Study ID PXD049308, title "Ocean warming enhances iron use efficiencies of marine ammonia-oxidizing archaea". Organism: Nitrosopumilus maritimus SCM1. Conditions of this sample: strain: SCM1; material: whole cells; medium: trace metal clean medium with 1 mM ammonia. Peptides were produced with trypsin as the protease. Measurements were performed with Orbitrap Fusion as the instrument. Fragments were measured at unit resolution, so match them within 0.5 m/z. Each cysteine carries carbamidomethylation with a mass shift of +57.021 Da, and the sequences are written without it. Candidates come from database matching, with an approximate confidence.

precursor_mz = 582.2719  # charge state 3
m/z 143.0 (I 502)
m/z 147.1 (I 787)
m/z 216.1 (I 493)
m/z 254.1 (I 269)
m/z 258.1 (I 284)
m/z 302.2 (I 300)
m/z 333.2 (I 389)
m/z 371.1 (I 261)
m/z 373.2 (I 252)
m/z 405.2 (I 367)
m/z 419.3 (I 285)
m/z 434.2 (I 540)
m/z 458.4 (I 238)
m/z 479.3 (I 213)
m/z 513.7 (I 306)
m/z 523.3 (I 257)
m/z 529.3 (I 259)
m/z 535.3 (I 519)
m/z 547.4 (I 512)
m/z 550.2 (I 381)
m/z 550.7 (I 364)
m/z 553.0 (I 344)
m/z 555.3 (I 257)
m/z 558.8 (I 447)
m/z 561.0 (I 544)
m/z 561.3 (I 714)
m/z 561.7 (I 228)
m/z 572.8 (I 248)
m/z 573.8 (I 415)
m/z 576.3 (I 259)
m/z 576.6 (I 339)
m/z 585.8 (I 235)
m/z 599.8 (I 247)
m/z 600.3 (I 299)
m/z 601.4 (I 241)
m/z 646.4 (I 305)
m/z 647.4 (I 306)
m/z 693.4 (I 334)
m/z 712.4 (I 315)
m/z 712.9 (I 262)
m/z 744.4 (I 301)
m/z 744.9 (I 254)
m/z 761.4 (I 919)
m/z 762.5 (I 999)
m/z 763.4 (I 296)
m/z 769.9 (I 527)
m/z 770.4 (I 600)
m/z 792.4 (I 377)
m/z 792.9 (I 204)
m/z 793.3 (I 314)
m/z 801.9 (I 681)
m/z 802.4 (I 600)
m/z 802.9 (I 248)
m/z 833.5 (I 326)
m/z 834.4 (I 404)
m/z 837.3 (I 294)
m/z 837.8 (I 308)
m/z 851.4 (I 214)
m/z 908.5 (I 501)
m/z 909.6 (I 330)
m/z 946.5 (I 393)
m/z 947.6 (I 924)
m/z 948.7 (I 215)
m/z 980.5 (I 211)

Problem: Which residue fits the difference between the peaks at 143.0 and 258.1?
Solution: The observed gap, 115.1, agrees with the residue mass of aspartate (D), 115.0.

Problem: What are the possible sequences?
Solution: AADGHTM[+15.9949]HFDVITGEK
Confidence: near certain, 99%
Other candidates: none in contention

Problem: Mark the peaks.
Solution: 143.0 is b2, 147.1 is y1, 258.1 is b3, 333.2 is y3, 419.3 is b8^2, 434.2 is y4, 523.3 is y9^2, 529.3 is y5-H2O, 547.4 is y5, 550.2 is b10^2, 558.8 is y15^3, 576.6 is parent-H2O^3, 599.8 is b11^2, 646.4 is y6, 647.4 is y11^2, 744.4 is y13^2, 761.4 is y7, 792.9 is y14-H2O^2, 801.9 is y14^2, 837.3 is b8, 837.8 is y15^2, 908.5 is y8, 909.6 is y8+i